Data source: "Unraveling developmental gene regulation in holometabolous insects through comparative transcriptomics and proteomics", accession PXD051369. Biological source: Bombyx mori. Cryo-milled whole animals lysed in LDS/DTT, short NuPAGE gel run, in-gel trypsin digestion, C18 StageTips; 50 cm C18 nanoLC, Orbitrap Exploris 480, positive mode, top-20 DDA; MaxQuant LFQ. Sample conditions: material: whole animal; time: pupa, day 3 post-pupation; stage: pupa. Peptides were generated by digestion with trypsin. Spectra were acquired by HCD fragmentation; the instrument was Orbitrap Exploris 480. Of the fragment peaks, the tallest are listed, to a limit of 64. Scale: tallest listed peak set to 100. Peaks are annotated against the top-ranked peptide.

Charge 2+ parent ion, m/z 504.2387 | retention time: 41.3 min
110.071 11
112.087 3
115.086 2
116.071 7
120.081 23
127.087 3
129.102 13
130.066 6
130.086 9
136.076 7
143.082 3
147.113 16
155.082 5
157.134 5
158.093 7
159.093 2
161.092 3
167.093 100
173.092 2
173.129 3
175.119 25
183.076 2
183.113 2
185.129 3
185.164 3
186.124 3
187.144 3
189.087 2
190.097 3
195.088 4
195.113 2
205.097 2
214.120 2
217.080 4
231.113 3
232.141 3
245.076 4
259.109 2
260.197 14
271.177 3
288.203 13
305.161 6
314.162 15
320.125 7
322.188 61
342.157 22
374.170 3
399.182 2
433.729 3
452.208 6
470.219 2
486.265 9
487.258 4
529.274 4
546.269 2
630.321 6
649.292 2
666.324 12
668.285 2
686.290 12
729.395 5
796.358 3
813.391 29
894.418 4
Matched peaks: 175.119 [y_1]; 322.188 [y_2]; 666.324 [y_5]; 813.391 [y_6]; 342.157 [b_2]; 470.219 [b_3]; 686.290 [b_5]; 158.093 [y_1-NH3]; 305.161 [y_2-NH3]; 649.292 [y_5-NH3]; 796.358 [y_6-NH3]; 452.208 [b_3-H2O]; 668.285 [b_5-H2O]; 167.093 [a_1]; 314.162 [a_2]; 110.071 [imm H]; 112.087 [imm R-NH3]; 120.081 [imm F]
Proposed peptide: H(+57.02)FQTDFR (60%) / (+57.02)-HFQTDFR (25%)
Too few site-determining ions to place the modification firmly.
Precursor neutral mass: 1006.463 Da